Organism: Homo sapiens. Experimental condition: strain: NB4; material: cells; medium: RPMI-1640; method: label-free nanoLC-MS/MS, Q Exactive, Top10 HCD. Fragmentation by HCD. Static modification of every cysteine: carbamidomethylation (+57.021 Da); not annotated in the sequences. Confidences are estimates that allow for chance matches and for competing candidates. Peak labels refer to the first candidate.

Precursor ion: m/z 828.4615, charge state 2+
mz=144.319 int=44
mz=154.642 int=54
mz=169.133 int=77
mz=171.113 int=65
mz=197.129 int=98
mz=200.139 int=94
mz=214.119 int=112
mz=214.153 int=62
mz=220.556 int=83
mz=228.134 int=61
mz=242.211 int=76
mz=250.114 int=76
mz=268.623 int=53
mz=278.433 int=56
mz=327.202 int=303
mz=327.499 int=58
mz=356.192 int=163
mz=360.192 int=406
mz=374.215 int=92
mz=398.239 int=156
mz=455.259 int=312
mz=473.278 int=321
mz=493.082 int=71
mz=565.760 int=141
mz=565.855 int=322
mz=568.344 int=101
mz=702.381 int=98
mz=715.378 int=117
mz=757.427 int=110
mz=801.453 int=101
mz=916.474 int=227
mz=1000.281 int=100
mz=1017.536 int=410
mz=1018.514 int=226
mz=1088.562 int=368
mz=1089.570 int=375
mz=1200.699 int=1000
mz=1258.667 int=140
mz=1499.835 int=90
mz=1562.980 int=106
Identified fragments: 374.215 = y3 +AQR; 473.278 = y4 +V; 702.381 = y6 +QT; 801.453 = y7 +V; 916.474 = y8 +D; 1017.536 = y9 +T; 1088.562 = y10 +A; 1258.667 = y12 +GL; 1499.835 = y15 +GLA; 214.119 = b2 +[+43.0058]-IG; 327.202 = b3 +L; 398.239 = b4 +A; 455.259 = b5 +G; 568.344 = b6 +L; 171.113 = int(GL); 200.139 = int(VQ-CO); 228.134 = int(VQ); 1089.570 = y10 M+1
Rank 1: [+43.0058]-IGLAGLATDVQTVAQR
Conf.: 99%
Lower-ranked matches: none close
PTMs: carbamylation on the N-terminus | Calculated mass: 1654.9002 Da | Mass error: +5.0 ppm | Backbone bonds with an ion: 12 of 15 | Protein: Proteasome subunit beta type-3 (PSMB3, P49720) | Organism: Homo sapiens